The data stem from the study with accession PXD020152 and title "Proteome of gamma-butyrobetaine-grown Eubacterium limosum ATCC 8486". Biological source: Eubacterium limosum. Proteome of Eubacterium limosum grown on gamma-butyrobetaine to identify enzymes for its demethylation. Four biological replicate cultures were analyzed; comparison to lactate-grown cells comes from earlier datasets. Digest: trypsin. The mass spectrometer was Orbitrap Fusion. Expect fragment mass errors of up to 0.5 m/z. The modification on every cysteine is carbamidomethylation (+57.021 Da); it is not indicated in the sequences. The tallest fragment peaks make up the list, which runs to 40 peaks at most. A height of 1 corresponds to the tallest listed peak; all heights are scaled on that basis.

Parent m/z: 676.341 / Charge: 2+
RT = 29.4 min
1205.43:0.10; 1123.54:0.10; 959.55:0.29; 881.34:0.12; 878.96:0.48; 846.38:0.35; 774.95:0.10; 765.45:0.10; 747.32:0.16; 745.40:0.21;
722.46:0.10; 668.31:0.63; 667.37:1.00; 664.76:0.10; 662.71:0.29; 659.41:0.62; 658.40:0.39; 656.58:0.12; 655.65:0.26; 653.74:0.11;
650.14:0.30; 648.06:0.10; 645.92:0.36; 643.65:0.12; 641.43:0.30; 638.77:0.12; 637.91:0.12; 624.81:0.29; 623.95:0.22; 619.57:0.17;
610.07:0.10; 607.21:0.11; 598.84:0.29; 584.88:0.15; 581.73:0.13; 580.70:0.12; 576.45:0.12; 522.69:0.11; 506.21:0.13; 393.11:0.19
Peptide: NDYLTDEIIQK, 0.99
Monoisotopic mass: 1350.6667 Da
Explained intensity: 28%
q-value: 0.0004
Source protein: Phosphoglucosamine mutase (glmM, A0AAC9QWW3)
Species: Eubacterium limosum
Measured neutral mass: 1350.667 Da
Matched peaks: 667.37 prec-18(2+), 846.38 y_7, 959.55 y_8, 745.40 y_6, 393.11 b_3, 619.57 y_10(2+), 506.21 b_4, 607.21 b_5, 1205.43 b_10